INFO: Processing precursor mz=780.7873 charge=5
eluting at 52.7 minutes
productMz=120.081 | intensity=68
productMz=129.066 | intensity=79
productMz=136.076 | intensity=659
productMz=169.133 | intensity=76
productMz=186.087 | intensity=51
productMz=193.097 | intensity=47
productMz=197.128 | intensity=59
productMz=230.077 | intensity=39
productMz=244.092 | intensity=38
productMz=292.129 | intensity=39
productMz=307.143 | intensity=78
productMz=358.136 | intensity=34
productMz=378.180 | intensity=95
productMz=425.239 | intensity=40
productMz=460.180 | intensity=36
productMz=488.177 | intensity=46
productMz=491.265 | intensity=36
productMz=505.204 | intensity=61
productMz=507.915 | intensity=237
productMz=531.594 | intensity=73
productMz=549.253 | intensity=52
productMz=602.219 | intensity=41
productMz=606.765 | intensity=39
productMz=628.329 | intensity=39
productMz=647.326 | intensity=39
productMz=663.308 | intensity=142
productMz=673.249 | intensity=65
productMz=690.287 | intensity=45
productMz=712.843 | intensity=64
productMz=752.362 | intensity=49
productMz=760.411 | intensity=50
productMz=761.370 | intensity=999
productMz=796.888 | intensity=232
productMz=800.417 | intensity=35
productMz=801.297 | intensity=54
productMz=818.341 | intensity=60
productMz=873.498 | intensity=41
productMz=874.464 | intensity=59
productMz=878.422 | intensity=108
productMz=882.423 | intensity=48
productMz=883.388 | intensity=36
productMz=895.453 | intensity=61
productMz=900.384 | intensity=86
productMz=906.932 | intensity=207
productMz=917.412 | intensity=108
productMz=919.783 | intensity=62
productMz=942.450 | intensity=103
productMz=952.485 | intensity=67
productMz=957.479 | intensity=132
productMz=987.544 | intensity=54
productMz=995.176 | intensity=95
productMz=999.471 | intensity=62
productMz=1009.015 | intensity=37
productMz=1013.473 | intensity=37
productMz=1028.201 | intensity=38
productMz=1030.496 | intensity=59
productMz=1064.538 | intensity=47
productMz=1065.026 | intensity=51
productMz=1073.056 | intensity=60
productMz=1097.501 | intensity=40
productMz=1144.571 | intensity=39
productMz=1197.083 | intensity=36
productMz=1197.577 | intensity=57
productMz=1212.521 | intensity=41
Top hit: GADNFNAQVIILNHPGQ[Ammonia-loss]ISVGYSPVLDC[Carbamidomethyl]HTAHIAC[Carbamidomethyl]K - very low, 20%; else GADNFNAQVIILN[Ammonia-loss]HPGQISVGYSPVLDC[Carbamidomethyl]HTAHIAC[Carbamidomethyl]K - very low, 15%; else something else - medium, 65%
Peak identities (top candidate): 120.081 (immonium F), 129.066 (b2), 136.076 (immonium Y), 169.133 (int PV-CO), 186.087 (int NA), 197.128 (int PV), 230.077 (int DN), 244.092 (b3), 307.143 (y2), 358.136 (b4), 378.180 (y3), 425.239 (int PVLD), 488.177 (b5-NH3), 491.265 (y4), 505.204 (b5), 507.915 (y13+++), 549.253 (y9++), 602.219 (b6-NH3), 606.765 (y10++), 628.329 (y5), 663.308 (y11++), 673.249 (b7-NH3), 690.287 (b7), 712.843 (y12++), 752.362 (y13-H2O++), 761.370 (y13++), 800.417 (y7), 818.341 (b8), 878.422 (b17-NH3++), 900.384 (b9-NH3), 917.412 (b9), 919.783 (y25+++), 957.479 (y26+++), 995.176 (y27+++), 999.471 (y18-NH3++), 1013.473 (b10-NH3), 1028.201 (y28+++), 1030.496 (b10), 1097.501 (y9), 1197.083 (y22++), 1197.577 (y22++ isotope), 1212.521 (y10)

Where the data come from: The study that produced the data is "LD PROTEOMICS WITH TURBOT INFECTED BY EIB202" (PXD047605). The sample is from Scophthalmus maximus. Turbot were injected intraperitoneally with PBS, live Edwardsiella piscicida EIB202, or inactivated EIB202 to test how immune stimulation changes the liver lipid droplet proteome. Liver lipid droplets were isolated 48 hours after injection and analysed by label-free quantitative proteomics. Sample details: material: liver lipid droplets; time: 48 hours post-injection; treatment: PBS injection (control). Cleavage enzyme: trypsin. Instrument used: Q Exactive HF. Fragmentation used: HCD.